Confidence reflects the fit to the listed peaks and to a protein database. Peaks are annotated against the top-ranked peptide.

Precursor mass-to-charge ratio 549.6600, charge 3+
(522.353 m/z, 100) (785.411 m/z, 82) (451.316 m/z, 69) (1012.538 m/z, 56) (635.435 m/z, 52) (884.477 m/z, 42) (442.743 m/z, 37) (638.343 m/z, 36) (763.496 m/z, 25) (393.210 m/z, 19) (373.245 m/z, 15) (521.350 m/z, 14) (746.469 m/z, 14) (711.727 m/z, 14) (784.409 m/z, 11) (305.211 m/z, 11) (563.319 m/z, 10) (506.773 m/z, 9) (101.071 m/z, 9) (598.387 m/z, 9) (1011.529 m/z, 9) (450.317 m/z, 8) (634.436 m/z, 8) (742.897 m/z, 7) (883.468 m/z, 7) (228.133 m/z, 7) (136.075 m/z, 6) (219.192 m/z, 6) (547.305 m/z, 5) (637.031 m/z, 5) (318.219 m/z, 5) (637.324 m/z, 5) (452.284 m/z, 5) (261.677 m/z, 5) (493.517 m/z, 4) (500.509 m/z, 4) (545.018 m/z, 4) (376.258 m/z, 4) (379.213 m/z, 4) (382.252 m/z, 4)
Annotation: y1 +K[+304.2054] = 451.316; y2 +A = 522.353; y2++ = 261.677; y3 +L = 635.435; y3++ = 318.219; y4 +Q = 763.496; y4++ = 382.252; b1 +[+304.2054]-F = 452.284; b3 +GE = 638.343; b4 +F = 785.411; b5 +V = 884.477; b6 +Q = 1012.538; y4-NH3 = 746.469; internal-VQ = 228.133; Imm-Q = 101.071; cleaved tag = 305.211
Possible identities:
1. [+304.2054]-FGEFVQLAK[+304.2054]: near certain, 99%
Chemical formula: C64[13C]14H123N17[15N]2O19; Calculated mass: 1645.9653 Da; Intensity explained: 70%; Backbone bonds with an ion: 7 of 8; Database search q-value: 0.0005; Observed mass: 1645.958 Da; Order not fixed by the main ion series: G2-E3

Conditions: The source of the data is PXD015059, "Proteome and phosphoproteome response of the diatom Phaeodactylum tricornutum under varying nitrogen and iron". Sample source (organism): Phaeodactylum tricornutum. Recorded for this sample: material: cells. The digesting enzyme was trypsin. Spectra were acquired on LTQ Orbitrap Velos.